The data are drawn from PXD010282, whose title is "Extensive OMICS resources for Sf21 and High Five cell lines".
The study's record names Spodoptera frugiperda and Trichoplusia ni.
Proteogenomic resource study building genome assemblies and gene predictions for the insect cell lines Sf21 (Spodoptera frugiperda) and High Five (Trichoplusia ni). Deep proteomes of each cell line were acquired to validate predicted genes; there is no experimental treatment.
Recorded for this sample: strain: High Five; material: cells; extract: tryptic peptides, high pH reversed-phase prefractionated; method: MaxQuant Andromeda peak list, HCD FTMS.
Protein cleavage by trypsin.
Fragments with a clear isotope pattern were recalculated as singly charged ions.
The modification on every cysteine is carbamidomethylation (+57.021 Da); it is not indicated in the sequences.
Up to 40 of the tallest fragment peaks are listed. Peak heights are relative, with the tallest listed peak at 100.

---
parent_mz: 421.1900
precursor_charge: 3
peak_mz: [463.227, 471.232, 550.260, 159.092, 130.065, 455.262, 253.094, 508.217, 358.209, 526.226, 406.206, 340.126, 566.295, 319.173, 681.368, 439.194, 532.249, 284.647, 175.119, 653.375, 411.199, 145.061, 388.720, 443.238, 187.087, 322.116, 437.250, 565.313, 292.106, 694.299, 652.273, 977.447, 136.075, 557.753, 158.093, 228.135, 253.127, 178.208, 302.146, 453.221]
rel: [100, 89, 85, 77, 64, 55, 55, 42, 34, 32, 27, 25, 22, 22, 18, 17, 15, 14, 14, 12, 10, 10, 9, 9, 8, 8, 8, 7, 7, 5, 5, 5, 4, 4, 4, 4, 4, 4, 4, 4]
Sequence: HDSVSWSGSGSR - 0.99
Mods: none | Molecular formula: C51H76N18O20 | Mass error: -0.1 ppm | Matched intensity: 59% | Backbone bonds with an ion: 9 of 11 | Protein: CLIP-associating protein isoform X1 (LOC113500354, A0A7E5W8E6) | Location: 797-808 | Species: Trichoplusia ni | Order not shown by the fragments: H1-D2, G10-S11
Peak labels:
SG internal	145.061
y1-NH3+	158.093
immonium W	159.092
y1+	175.119
b2+	253.094
y3-NH3+	302.146
y3+	319.173
b3-H2O+	322.116
b3+	340.126
y4+	406.206
a4+	411.199
b4+	439.194
y5+	463.227
b5-H2O+	508.217
b5+	526.226
y6-H2O+	532.249
y6+	550.260
b6-H2O+	694.299